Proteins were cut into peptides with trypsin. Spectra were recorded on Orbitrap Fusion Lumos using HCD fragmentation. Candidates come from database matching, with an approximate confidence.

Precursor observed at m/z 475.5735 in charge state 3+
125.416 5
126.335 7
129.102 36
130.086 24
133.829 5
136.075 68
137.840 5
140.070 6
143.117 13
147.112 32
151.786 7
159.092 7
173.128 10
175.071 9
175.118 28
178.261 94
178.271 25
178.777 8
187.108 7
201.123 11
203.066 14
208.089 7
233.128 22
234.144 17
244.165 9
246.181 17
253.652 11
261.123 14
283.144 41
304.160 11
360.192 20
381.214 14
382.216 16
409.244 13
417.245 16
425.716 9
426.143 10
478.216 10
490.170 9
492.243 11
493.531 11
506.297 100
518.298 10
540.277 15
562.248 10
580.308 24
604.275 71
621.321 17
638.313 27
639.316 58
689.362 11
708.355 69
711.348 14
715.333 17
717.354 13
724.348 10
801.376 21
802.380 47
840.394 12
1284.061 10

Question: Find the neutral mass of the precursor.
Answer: 1423.699 Da, calculated as (m/z − 1.00728) × 3.

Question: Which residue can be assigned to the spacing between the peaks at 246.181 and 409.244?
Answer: The step is 163.063; tyrosine (Y) has residue mass 163.063 and matches it.

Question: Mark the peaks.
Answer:
- 147.112: y1 +K
- 246.181: y2 +V
- 409.244: y3 +Y
- 506.297: y4 +P
- 253.652: y4^2
- 621.321: y5 +D
- 708.355: y6 +S
- 604.275: b6
- 717.354: b7 +L
- 129.102: y1-H2O
- 130.086: y1-NH3
- 540.277: b6-CH4SO
- 689.362: a7
- 360.192: internal PYV
- 136.075: Imm-Y

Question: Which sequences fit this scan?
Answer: KM[Oxidation]DVGGLSDPYVK
Match confidence: near certain

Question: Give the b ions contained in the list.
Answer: b6 and b7.

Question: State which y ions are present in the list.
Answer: y1, y2, y3, y4, y5 and y6.